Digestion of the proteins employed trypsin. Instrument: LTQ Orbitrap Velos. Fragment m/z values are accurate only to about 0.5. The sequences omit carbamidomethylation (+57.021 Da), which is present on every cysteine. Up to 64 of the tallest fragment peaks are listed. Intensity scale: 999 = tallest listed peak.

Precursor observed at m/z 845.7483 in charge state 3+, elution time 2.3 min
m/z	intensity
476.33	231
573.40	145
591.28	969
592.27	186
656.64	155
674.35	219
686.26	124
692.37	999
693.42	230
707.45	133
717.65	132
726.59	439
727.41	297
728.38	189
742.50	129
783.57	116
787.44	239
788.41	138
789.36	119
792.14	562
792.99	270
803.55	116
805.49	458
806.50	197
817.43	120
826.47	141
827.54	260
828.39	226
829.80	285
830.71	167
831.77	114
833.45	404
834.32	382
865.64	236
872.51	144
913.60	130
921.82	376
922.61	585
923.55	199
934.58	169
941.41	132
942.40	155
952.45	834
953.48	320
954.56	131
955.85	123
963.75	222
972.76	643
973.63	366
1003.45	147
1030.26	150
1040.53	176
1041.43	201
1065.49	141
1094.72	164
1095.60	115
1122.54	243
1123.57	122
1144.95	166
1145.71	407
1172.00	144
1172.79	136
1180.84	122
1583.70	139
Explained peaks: y4 at 476.33; y5 +D at 591.28; y6 +T at 692.37; y7 +L at 805.49; y8 +F at 952.45; y9 +L at 1065.49; y10 +G at 1122.54; b8 at 942.40; b9 +V at 1041.43; b13^2 at 707.45; b15 +GL at 1583.70; b15^2 at 792.14; b17^2 +FL at 922.61; b18^2 +T at 972.76; b21^2 +DET at 1145.71; y6-H2O at 674.35; y7-H2O at 787.44; y8-H2O at 934.58; b15-H2O^2 at 783.57; b17-H2O^2 at 913.60; y5+i at 592.27; y6+i at 693.42; y7-H2O+i at 788.41; y7+i at 806.50; y8+i at 953.48; y10+i at 1123.57
Peptide candidates:
* (ac)-WDEVGVDVVAEATGLFLTDETAR (very low)
* (ac)-WDEVGVDVVAEATGIFLTDETAR (very low)
Precursor neutral mass: 2534.223 Da